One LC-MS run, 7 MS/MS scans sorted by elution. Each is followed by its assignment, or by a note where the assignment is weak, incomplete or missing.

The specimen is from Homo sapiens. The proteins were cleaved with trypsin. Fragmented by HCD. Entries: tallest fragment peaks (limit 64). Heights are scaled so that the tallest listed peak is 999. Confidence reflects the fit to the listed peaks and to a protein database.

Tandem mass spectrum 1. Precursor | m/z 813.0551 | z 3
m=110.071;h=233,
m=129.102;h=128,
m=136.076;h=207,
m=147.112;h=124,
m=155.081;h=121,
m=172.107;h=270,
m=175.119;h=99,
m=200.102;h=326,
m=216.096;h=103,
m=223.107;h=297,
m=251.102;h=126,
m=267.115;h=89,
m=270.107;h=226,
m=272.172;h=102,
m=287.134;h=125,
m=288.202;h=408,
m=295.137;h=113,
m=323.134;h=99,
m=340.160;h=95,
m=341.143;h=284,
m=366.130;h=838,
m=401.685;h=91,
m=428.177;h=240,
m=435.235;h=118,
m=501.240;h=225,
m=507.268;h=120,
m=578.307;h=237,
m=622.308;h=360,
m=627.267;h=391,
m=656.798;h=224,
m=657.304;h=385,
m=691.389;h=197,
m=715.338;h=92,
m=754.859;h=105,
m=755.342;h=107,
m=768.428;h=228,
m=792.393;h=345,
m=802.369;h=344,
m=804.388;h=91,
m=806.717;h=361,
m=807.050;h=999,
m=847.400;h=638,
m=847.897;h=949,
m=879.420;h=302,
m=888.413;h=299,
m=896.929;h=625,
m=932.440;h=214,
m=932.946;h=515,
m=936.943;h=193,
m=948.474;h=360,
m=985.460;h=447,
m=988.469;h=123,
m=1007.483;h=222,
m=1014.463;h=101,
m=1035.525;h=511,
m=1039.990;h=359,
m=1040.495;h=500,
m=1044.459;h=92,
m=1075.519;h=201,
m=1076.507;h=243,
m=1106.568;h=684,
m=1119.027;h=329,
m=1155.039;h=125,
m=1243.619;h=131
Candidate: QASASQAVGETYHASGAELAGFQR selected as M+1 (90%)
Molecular formula: C103H158N32O37
Order taken from the database: Q1-A2, S5-Q6, G9-Y12, G16-E18, G21-Q23
Fragment matches:
m=110.071;h=233 (imm H),
m=129.102;h=128 (unassigned),
m=136.076;h=207 (imm Y),
m=147.112;h=124 (unassigned),
m=155.081;h=121 (unassigned),
m=172.107;h=270 (a2),
m=175.119;h=99 (y1),
m=200.102;h=326 (b2),
m=216.096;h=103 (int(SQ)),
m=223.107;h=297 (unassigned),
m=251.102;h=126 (unassigned),
m=267.115;h=89 (unassigned),
m=270.107;h=226 (b3-17),
m=272.172;h=102 (unassigned),
m=287.134;h=125 (b3),
m=288.202;h=408 (unassigned),
m=295.137;h=113 (unassigned),
m=323.134;h=99 (unassigned),
m=340.160;h=95 (b4-18),
m=341.143;h=284 (b4-17),
m=366.130;h=838 (unassigned),
m=401.685;h=91 (unassigned),
m=428.177;h=240 (b5-17),
m=435.235;h=118 (unassigned),
m=501.240;h=225 (unassigned),
m=507.268;h=120 (y4),
m=578.307;h=237 (y5),
m=622.308;h=360 (y12^2),
m=627.267;h=391 (b7-17),
m=656.798;h=224 (b13-18^2),
m=657.304;h=385 (b13-17^2),
m=691.389;h=197 (y6),
m=715.338;h=92 (unassigned),
m=754.859;h=105 (unassigned),
m=755.342;h=107 (unassigned),
m=768.428;h=228 (unassigned),
m=792.393;h=345 (unassigned),
m=802.369;h=344 (unassigned),
m=804.388;h=91 (unassigned),
m=806.717;h=361 (p-18^3),
m=807.050;h=999 (p-17^3),
m=847.400;h=638 (y16^2),
m=847.897;h=949 (y16^2 13C),
m=879.420;h=302 (unassigned),
m=888.413;h=299 (y17-17^2),
m=896.929;h=625 (y17^2),
m=932.440;h=214 (y18^2),
m=932.946;h=515 (y18^2 13C),
m=936.943;h=193 (unassigned),
m=948.474;h=360 (y9),
m=985.460;h=447 (b21-17^2),
m=988.469;h=123 (unassigned),
m=1007.483;h=222 (unassigned),
m=1014.463;h=101 (unassigned),
m=1035.525;h=511 (y10),
m=1039.990;h=359 (y20^2),
m=1040.495;h=500 (y20^2 13C),
m=1044.459;h=92 (unassigned),
m=1075.519;h=201 (y21^2),
m=1076.507;h=243 (unassigned),
m=1106.568;h=684 (y11),
m=1119.027;h=329 (y22^2),
m=1155.039;h=125 (unassigned),
m=1243.619;h=131 (y12)

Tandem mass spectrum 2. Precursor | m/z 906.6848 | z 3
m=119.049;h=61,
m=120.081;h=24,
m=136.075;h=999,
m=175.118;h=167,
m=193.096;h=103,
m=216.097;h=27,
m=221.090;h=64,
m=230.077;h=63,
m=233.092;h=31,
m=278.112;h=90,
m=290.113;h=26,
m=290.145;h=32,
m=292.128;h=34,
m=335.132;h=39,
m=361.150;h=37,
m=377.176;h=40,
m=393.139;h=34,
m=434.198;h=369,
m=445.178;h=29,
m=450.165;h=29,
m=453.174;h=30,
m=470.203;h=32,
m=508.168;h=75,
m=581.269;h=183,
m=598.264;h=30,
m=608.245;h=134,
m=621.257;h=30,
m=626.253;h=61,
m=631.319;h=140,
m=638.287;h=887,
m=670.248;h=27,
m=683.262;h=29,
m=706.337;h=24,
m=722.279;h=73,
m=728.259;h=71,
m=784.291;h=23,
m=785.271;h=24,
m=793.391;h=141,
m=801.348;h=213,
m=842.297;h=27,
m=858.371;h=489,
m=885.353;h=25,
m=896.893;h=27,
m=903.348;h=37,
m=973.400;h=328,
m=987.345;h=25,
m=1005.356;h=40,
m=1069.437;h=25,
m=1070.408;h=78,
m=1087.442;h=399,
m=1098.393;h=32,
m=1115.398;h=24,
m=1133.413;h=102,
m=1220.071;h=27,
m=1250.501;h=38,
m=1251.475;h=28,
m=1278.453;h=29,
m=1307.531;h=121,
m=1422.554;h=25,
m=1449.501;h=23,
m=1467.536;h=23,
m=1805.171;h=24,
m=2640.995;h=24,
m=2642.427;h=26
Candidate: GAYGGGYGGYDDYNGYNDGYGFGSDR selected as M+1 (70%); alternatively GAYGGGYGGYDDYN[Deamidated]GYNDGYGFGSDR (20%)
The 1 Da shift has two readings: isotope or deamidation.
Fragment matches, assuming the first:
m=119.049;h=61 (unassigned),
m=120.081;h=24 (imm F),
m=136.075;h=999 (imm Y),
m=175.118;h=167 (y1),
m=193.096;h=103 (int(YG-28)),
m=216.097;h=27 (unassigned),
m=221.090;h=64 (int(YG)),
m=230.077;h=63 (int(ND)),
m=233.092;h=31 (unassigned),
m=278.112;h=90 (int(YN)),
m=290.113;h=26 (unassigned),
m=290.145;h=32 (y2),
m=292.128;h=34 (b3),
m=335.132;h=39 (int(YNG)),
m=361.150;h=37 (unassigned),
m=377.176;h=40 (y3),
m=393.139;h=34 (int(DYN)),
m=434.198;h=369 (y4),
m=445.178;h=29 (b6-18),
m=450.165;h=29 (unassigned),
m=453.174;h=30 (unassigned),
m=470.203;h=32 (unassigned),
m=508.168;h=75 (int(DDYN)),
m=581.269;h=183 (y5),
m=598.264;h=30 (a7),
m=608.245;h=134 (b7-18),
m=621.257;h=30 (y6-17),
m=626.253;h=61 (b7),
m=631.319;h=140 (unassigned),
m=638.287;h=887 (y6),
m=670.248;h=27 (unassigned),
m=683.262;h=29 (unassigned),
m=706.337;h=24 (unassigned),
m=722.279;h=73 (b9-18),
m=728.259;h=71 (unassigned),
m=784.291;h=23 (unassigned),
m=785.271;h=24 (unassigned),
m=793.391;h=141 (unassigned),
m=801.348;h=213 (y7),
m=842.297;h=27 (unassigned),
m=858.371;h=489 (y8),
m=885.353;h=25 (b10-18),
m=896.893;h=27 (unassigned),
m=903.348;h=37 (unassigned),
m=973.400;h=328 (y9),
m=987.345;h=25 (unassigned),
m=1005.356;h=40 (unassigned),
m=1069.437;h=25 (y10-18),
m=1070.408;h=78 (y10-17),
m=1087.442;h=399 (y10),
m=1098.393;h=32 (unassigned),
m=1115.398;h=24 (b12-18),
m=1133.413;h=102 (b12),
m=1220.071;h=27 (unassigned),
m=1250.501;h=38 (y11),
m=1251.475;h=28 (unassigned),
m=1278.453;h=29 (b13-18),
m=1307.531;h=121 (y12),
m=1422.554;h=25 (unassigned),
m=1449.501;h=23 (unassigned),
m=1467.536;h=23 (b15),
m=1805.171;h=24 (unassigned),
m=2640.995;h=24 (unassigned),
m=2642.427;h=26 (unassigned)

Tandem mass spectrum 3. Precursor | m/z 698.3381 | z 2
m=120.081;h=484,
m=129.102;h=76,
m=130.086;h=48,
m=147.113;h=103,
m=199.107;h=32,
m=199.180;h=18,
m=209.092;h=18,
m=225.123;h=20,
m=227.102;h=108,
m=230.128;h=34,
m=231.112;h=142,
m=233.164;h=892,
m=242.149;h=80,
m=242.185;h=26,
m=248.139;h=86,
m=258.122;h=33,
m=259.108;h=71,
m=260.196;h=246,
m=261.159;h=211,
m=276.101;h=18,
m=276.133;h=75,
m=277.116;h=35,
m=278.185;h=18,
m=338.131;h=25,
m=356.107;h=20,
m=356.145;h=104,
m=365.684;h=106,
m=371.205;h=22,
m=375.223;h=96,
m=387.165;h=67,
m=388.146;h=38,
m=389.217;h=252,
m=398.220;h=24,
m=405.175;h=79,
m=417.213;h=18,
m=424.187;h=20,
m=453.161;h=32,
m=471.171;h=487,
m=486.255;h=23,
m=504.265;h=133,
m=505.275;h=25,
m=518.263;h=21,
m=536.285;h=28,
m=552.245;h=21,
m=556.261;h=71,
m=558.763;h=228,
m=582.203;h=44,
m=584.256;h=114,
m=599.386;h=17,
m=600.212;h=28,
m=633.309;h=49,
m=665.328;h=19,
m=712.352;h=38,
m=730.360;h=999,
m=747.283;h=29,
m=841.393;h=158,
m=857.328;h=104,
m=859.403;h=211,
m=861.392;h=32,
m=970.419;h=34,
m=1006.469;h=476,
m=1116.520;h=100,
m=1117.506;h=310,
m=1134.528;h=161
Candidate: FIQFEPEEDIK selected as M+1 (90%)
Molecular formula: C65H95N13O21
Order taken from the database: F1-I2
Fragment matches:
m=120.081;h=484 (imm F),
m=129.102;h=76 (y1-18),
m=130.086;h=48 (y1-17),
m=147.113;h=103 (y1),
m=199.107;h=32 (int(EP-28)),
m=199.180;h=18 (unassigned),
m=209.092;h=18 (int(EP-18)),
m=225.123;h=20 (unassigned),
m=227.102;h=108 (int(EP)),
m=230.128;h=34 (unassigned),
m=231.112;h=142 (unassigned),
m=233.164;h=892 (a2),
m=242.149;h=80 (int(IQ)),
m=242.185;h=26 (y2-18),
m=248.139;h=86 (int(QF-28)),
m=258.122;h=33 (unassigned),
m=259.108;h=71 (int(FE-18)),
m=260.196;h=246 (y2),
m=261.159;h=211 (b2),
m=276.101;h=18 (unassigned),
m=276.133;h=75 (int(QF)),
m=277.116;h=35 (int(FE)),
m=278.185;h=18 (unassigned),
m=338.131;h=25 (unassigned),
m=356.107;h=20 (unassigned),
m=356.145;h=104 (int(EPE)),
m=365.684;h=106 (y6^2),
m=371.205;h=22 (b3-18),
m=375.223;h=96 (y3),
m=387.165;h=67 (int(QFE-18)),
m=388.146;h=38 (unassigned),
m=389.217;h=252 (b3),
m=398.220;h=24 (unassigned),
m=405.175;h=79 (int(QFE)),
m=417.213;h=18 (unassigned),
m=424.187;h=20 (unassigned),
m=453.161;h=32 (unassigned),
m=471.171;h=487 (int(PEED)),
m=486.255;h=23 (y4-18),
m=504.265;h=133 (y4),
m=505.275;h=25 (unassigned),
m=518.263;h=21 (int(IQFE)),
m=536.285;h=28 (b4),
m=552.245;h=21 (unassigned),
m=556.261;h=71 (unassigned),
m=558.763;h=228 (y9-18^2),
m=582.203;h=44 (unassigned),
m=584.256;h=114 (int(PEEDI)),
m=599.386;h=17 (unassigned),
m=600.212;h=28 (unassigned),
m=633.309;h=49 (y5),
m=665.328;h=19 (b5),
m=712.352;h=38 (y6-18),
m=730.360;h=999 (y6),
m=747.283;h=29 (unassigned),
m=841.393;h=158 (y7-18),
m=857.328;h=104 (unassigned),
m=859.403;h=211 (y7),
m=861.392;h=32 (unassigned),
m=970.419;h=34 (unassigned),
m=1006.469;h=476 (y8),
m=1116.520;h=100 (y9-18),
m=1117.506;h=310 (unassigned),
m=1134.528;h=161 (y9)

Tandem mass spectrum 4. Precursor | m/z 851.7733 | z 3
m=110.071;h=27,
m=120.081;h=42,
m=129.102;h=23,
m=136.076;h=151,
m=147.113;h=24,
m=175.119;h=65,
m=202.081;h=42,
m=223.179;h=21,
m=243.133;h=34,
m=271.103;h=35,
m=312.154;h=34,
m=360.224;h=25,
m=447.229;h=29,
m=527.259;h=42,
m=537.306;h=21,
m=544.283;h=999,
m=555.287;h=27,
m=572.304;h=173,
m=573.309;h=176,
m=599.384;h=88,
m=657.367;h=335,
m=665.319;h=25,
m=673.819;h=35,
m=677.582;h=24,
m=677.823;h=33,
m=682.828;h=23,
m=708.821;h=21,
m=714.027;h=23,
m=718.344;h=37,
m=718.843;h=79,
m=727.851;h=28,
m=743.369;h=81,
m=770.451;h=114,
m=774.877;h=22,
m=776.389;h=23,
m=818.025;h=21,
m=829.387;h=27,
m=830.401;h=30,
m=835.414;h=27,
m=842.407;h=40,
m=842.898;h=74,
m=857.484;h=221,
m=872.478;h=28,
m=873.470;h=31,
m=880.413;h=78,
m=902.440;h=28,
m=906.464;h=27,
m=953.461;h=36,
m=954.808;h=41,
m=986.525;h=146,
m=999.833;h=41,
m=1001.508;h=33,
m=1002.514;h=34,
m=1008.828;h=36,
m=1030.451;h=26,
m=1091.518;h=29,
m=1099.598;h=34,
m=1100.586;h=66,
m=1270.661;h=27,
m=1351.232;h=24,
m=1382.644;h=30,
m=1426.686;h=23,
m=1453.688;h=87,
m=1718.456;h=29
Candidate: ETYLVHPPQDTTALESLIPSANR selected as M+1 (90%)
Molecular formula: C112H178N30O38
Order taken from the database: E1-H6, P7-T12, S20-N22
Fragment matches:
m=110.071;h=27 (imm H),
m=120.081;h=42 (unassigned),
m=129.102;h=23 (unassigned),
m=136.076;h=151 (imm Y),
m=147.113;h=24 (unassigned),
m=175.119;h=65 (y1),
m=202.081;h=42 (unassigned),
m=223.179;h=21 (unassigned),
m=243.133;h=34 (int(LE)),
m=271.103;h=35 (unassigned),
m=312.154;h=34 (unassigned),
m=360.224;h=25 (unassigned),
m=447.229;h=29 (y4),
m=527.259;h=42 (y5-17),
m=537.306;h=21 (unassigned),
m=544.283;h=999 (y5),
m=555.287;h=27 (unassigned),
m=572.304;h=173 (unassigned),
m=573.309;h=176 (unassigned),
m=599.384;h=88 (unassigned),
m=657.367;h=335 (y6),
m=665.319;h=25 (unassigned),
m=673.819;h=35 (unassigned),
m=677.582;h=24 (unassigned),
m=677.823;h=33 (unassigned),
m=682.828;h=23 (b12-18^2),
m=708.821;h=21 (unassigned),
m=714.027;h=23 (unassigned),
m=718.344;h=37 (b13-18^2),
m=718.843;h=79 (b13-17^2),
m=727.851;h=28 (unassigned),
m=743.369;h=81 (b6),
m=770.451;h=114 (y7),
m=774.877;h=22 (b14-18^2),
m=776.389;h=23 (unassigned),
m=818.025;h=21 (unassigned),
m=829.387;h=27 (unassigned),
m=830.401;h=30 (unassigned),
m=835.414;h=27 (unassigned),
m=842.407;h=40 (unassigned),
m=842.898;h=74 (unassigned),
m=857.484;h=221 (y8),
m=872.478;h=28 (unassigned),
m=873.470;h=31 (unassigned),
m=880.413;h=78 (unassigned),
m=902.440;h=28 (unassigned),
m=906.464;h=27 (unassigned),
m=953.461;h=36 (unassigned),
m=954.808;h=41 (unassigned),
m=986.525;h=146 (y9),
m=999.833;h=41 (unassigned),
m=1001.508;h=33 (unassigned),
m=1002.514;h=34 (unassigned),
m=1008.828;h=36 (unassigned),
m=1030.451;h=26 (unassigned),
m=1091.518;h=29 (unassigned),
m=1099.598;h=34 (y10),
m=1100.586;h=66 (unassigned),
m=1270.661;h=27 (unassigned),
m=1351.232;h=24 (unassigned),
m=1382.644;h=30 (b12),
m=1426.686;h=23 (unassigned),
m=1453.688;h=87 (b13),
m=1718.456;h=29 (unassigned)

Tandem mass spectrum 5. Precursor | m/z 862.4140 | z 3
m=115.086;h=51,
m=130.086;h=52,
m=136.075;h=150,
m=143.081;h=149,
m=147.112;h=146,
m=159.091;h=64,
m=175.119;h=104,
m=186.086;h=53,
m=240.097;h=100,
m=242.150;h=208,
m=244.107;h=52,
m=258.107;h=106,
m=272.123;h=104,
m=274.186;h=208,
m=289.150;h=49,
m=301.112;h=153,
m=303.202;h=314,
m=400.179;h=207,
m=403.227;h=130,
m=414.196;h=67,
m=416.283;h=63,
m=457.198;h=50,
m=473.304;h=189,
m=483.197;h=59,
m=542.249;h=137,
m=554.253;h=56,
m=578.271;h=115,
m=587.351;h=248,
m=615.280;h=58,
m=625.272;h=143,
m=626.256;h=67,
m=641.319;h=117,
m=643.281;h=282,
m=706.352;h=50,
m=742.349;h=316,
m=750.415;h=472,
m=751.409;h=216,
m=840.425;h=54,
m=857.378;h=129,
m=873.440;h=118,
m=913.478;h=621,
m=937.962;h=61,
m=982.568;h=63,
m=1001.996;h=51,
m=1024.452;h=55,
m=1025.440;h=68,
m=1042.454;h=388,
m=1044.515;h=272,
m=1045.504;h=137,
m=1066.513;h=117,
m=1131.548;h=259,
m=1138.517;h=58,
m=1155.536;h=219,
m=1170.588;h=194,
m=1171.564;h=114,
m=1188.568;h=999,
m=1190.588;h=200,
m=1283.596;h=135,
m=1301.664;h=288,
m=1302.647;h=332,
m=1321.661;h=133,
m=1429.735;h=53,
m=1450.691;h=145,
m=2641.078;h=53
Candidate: AAEQGWVDGQLQLGSMYYNGIGVK selected as M+1 (70%); alternatively AAEQGWVDGQLQ[Deamidated]LGSMYYNGIGVK (20%)
Fragment matches, assuming the first:
m=115.086;h=51 (a2),
m=130.086;h=52 (y1-17),
m=136.075;h=150 (imm Y),
m=143.081;h=149 (b2),
m=147.112;h=146 (y1),
m=159.091;h=64 (imm W),
m=175.119;h=104 (unassigned),
m=186.086;h=53 (int(QG)),
m=240.097;h=100 (int(EQ-18)),
m=242.150;h=208 (int(QL)),
m=244.107;h=52 (int(GW)),
m=258.107;h=106 (int(EQ)),
m=272.123;h=104 (b3),
m=274.186;h=208 (unassigned),
m=289.150;h=49 (unassigned),
m=301.112;h=153 (int(DGQ)),
m=303.202;h=314 (y3),
m=400.179;h=207 (b4),
m=403.227;h=130 (unassigned),
m=414.196;h=67 (int(DGQL)),
m=416.283;h=63 (y4),
m=457.198;h=50 (b5),
m=473.304;h=189 (y5),
m=483.197;h=59 (unassigned),
m=542.249;h=137 (unassigned),
m=554.253;h=56 (unassigned),
m=578.271;h=115 (unassigned),
m=587.351;h=248 (y6),
m=615.280;h=58 (unassigned),
m=625.272;h=143 (b6-18),
m=626.256;h=67 (b6-17),
m=641.319;h=117 (unassigned),
m=643.281;h=282 (b6),
m=706.352;h=50 (y13-18^2),
m=742.349;h=316 (b7),
m=750.415;h=472 (y7),
m=751.409;h=216 (unassigned),
m=840.425;h=54 (unassigned),
m=857.378;h=129 (b8),
m=873.440;h=118 (unassigned),
m=913.478;h=621 (y8),
m=937.962;h=61 (unassigned),
m=982.568;h=63 (unassigned),
m=1001.996;h=51 (unassigned),
m=1024.452;h=55 (b10-18),
m=1025.440;h=68 (b10-17),
m=1042.454;h=388 (b10),
m=1044.515;h=272 (y9),
m=1045.504;h=137 (unassigned),
m=1066.513;h=117 (unassigned),
m=1131.548;h=259 (y10),
m=1138.517;h=58 (b11-17),
m=1155.536;h=219 (b11),
m=1170.588;h=194 (unassigned),
m=1171.564;h=114 (unassigned),
m=1188.568;h=999 (y11),
m=1190.588;h=200 (unassigned),
m=1283.596;h=135 (b12),
m=1301.664;h=288 (y12),
m=1302.647;h=332 (unassigned),
m=1321.661;h=133 (unassigned),
m=1429.735;h=53 (unassigned),
m=1450.691;h=145 (unassigned),
m=2641.078;h=53 (unassigned)

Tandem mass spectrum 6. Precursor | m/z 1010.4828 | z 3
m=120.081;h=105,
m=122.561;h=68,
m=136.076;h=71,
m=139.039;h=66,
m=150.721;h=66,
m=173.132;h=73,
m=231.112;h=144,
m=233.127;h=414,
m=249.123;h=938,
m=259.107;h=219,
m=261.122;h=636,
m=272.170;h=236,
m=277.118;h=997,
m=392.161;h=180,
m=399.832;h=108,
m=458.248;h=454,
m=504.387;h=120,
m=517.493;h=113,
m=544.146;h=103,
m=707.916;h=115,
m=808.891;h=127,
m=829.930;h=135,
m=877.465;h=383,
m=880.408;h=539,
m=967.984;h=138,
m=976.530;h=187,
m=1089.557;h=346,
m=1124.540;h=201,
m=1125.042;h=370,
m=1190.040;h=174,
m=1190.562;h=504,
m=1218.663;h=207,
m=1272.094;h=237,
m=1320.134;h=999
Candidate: EFIPYMANEYNFQYELVQYKWPR selected as M+1 (45%); alternatively EFIPYMANEYN[Deamidated]FQYELVQYKWPR (25%); alternatively EFIPYMANEYNFQ[Deamidated]YELVQYKWPR (15%)
Fragment matches, assuming the first:
m=120.081;h=105 (imm F),
m=122.561;h=68 (unassigned),
m=136.076;h=71 (imm Y),
m=139.039;h=66 (unassigned),
m=150.721;h=66 (unassigned),
m=173.132;h=73 (unassigned),
m=231.112;h=144 (unassigned),
m=233.127;h=414 (int(PY-28)),
m=249.123;h=938 (a2),
m=259.107;h=219 (b2-18),
m=261.122;h=636 (int(PY)),
m=272.170;h=236 (y2),
m=277.118;h=997 (b2),
m=392.161;h=180 (int(PYM)),
m=399.832;h=108 (unassigned),
m=458.248;h=454 (y3),
m=504.387;h=120 (unassigned),
m=517.493;h=113 (unassigned),
m=544.146;h=103 (unassigned),
m=707.916;h=115 (unassigned),
m=808.891;h=127 (unassigned),
m=829.930;h=135 (unassigned),
m=877.465;h=383 (y6),
m=880.408;h=539 (y20^3),
m=967.984;h=138 (unassigned),
m=976.530;h=187 (y7),
m=1089.557;h=346 (unassigned),
m=1124.540;h=201 (y17^2),
m=1125.042;h=370 (y17^2 13C),
m=1190.040;h=174 (unassigned),
m=1190.562;h=504 (unassigned),
m=1218.663;h=207 (y9),
m=1272.094;h=237 (unassigned),
m=1320.134;h=999 (y20^2)

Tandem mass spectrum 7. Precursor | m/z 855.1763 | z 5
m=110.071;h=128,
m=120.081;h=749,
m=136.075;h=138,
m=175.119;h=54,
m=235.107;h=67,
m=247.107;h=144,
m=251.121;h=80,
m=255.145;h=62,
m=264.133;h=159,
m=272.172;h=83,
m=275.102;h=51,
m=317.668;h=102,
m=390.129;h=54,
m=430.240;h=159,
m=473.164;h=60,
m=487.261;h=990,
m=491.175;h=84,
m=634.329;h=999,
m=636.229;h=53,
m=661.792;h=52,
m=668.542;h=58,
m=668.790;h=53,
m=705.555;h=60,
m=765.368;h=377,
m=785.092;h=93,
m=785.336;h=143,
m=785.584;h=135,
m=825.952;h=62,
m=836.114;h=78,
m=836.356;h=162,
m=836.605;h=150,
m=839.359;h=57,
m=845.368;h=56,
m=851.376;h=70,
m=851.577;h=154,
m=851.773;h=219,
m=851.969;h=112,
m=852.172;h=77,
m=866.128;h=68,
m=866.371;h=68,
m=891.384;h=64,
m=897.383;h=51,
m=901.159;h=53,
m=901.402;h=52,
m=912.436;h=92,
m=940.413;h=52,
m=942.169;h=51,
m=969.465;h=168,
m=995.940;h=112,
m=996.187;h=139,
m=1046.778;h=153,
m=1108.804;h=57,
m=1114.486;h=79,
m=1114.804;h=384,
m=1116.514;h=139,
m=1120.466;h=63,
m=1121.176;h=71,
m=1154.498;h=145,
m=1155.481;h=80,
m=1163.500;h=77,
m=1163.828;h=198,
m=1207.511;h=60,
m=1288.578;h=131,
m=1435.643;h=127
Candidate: QYDTYGEEGLKDGHQSSHGDIFSHFFGDFGFMFGGTPR selected as M+1 (80%); alternatively Q[Deamidated]YDTYGEEGLKDGHQSSHGDIFSHFFGDFGFMFGGTPR (5%); alternatively QYDTYGEEGLKDGHQ[Deamidated]SSHGDIFSHFFGDFGFMFGGTPR (5%)
Fragment matches, assuming the first:
m=110.071;h=128 (imm H),
m=120.081;h=749 (imm F),
m=136.075;h=138 (imm Y),
m=175.119;h=54 (y1),
m=235.107;h=67 (int(FS)),
m=247.107;h=144 (unassigned),
m=251.121;h=80 (unassigned),
m=255.145;h=62 (y2-17),
m=264.133;h=159 (a2),
m=272.172;h=83 (y2),
m=275.102;h=51 (b2-17),
m=317.668;h=102 (y6^2),
m=390.129;h=54 (b3-17),
m=430.240;h=159 (y4),
m=473.164;h=60 (unassigned),
m=487.261;h=990 (y5),
m=491.175;h=84 (b4-17),
m=634.329;h=999 (y6),
m=636.229;h=53 (unassigned),
m=661.792;h=52 (unassigned),
m=668.542;h=58 (unassigned),
m=668.790;h=53 (unassigned),
m=705.555;h=60 (unassigned),
m=765.368;h=377 (y7),
m=785.092;h=93 (unassigned),
m=785.336;h=143 (unassigned),
m=785.584;h=135 (unassigned),
m=825.952;h=62 (unassigned),
m=836.114;h=78 (unassigned),
m=836.356;h=162 (unassigned),
m=836.605;h=150 (unassigned),
m=839.359;h=57 (unassigned),
m=845.368;h=56 (unassigned),
m=851.376;h=70 (b23^3),
m=851.577;h=154 (p-17^5),
m=851.773;h=219 (p-17^5 13C),
m=851.969;h=112 (p-17^5 13C2),
m=852.172;h=77 (p-17^5 13C3),
m=866.128;h=68 (unassigned),
m=866.371;h=68 (unassigned),
m=891.384;h=64 (unassigned),
m=897.383;h=51 (unassigned),
m=901.159;h=53 (unassigned),
m=901.402;h=52 (unassigned),
m=912.436;h=92 (y8),
m=940.413;h=52 (unassigned),
m=942.169;h=51 (unassigned),
m=969.465;h=168 (y9),
m=995.940;h=112 (unassigned),
m=996.187;h=139 (unassigned),
m=1046.778;h=153 (unassigned),
m=1108.804;h=57 (unassigned),
m=1114.486;h=79 (unassigned),
m=1114.804;h=384 (unassigned),
m=1116.514;h=139 (unassigned),
m=1120.466;h=63 (unassigned),
m=1121.176;h=71 (unassigned),
m=1154.498;h=145 (unassigned),
m=1155.481;h=80 (unassigned),
m=1163.500;h=77 (unassigned),
m=1163.828;h=198 (unassigned),
m=1207.511;h=60 (unassigned),
m=1288.578;h=131 (y12),
m=1435.643;h=127 (y13)